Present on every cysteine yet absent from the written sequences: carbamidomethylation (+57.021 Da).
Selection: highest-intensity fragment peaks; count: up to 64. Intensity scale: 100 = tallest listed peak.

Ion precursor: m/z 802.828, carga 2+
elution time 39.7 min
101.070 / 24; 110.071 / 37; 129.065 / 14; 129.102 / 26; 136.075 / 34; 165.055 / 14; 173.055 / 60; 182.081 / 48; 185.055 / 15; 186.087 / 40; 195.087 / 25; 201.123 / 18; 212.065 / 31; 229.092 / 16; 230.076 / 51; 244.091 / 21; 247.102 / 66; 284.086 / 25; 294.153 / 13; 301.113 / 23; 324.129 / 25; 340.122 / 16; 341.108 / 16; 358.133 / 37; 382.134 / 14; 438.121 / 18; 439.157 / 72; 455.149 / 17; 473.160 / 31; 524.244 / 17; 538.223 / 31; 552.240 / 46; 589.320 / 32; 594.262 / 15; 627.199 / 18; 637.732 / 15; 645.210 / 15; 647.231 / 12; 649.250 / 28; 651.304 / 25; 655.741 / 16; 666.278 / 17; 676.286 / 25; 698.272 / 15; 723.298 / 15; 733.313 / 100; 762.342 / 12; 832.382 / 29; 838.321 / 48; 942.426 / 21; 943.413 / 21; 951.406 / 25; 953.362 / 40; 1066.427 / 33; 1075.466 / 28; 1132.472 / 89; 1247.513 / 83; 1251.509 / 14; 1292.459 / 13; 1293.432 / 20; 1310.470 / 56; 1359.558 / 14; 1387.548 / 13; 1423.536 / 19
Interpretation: DGGQDGDQVGHEDLY
Confidence in the match: firm
Formula: C65H93N19O29
Calculated mass: 1603.6387 Da
Matched intensity: 64%
Bonds covered: 12 of 14
Protein: Proenkephalin-B (Pdyn, O35417)
Protein positions: 185-199
Protein's organism: Mus musculus
Precursor neutral mass: 1603.641 Da
Order not shown by the fragments: D1-G2, E12-D13
Assignments: y6 733.313, y10 1132.472, y11 1247.513, int. GHED 439.157, b2 173.055, b13 1310.470, b3 230.076, y1 182.081, int. GQ 186.087, imm H 110.071, b4 358.133, imm Y 136.075, b11 1066.427, b3-18 212.065, b5 473.160, y7 832.382, y9 1075.466, y5 676.286, int. GHE 324.129, int. GH 195.087, imm Q 101.070, int. GQD 301.113, int. QD 244.091, y8-17 943.413, y8-18 942.426, b7-18 627.199, b5-18 455.149, b13^2+ 655.741, b4-17 341.108, b4-18 340.122, b7 645.210, int. HED 382.134, int. VGH 294.153, b13-18 1292.459, b13-17^2+ 647.231

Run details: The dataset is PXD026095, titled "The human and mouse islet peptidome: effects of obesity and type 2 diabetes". Species listed for the study: Homo sapiens and Mus musculus. Digestion enzyme: none used. The instrument used was Q Exactive.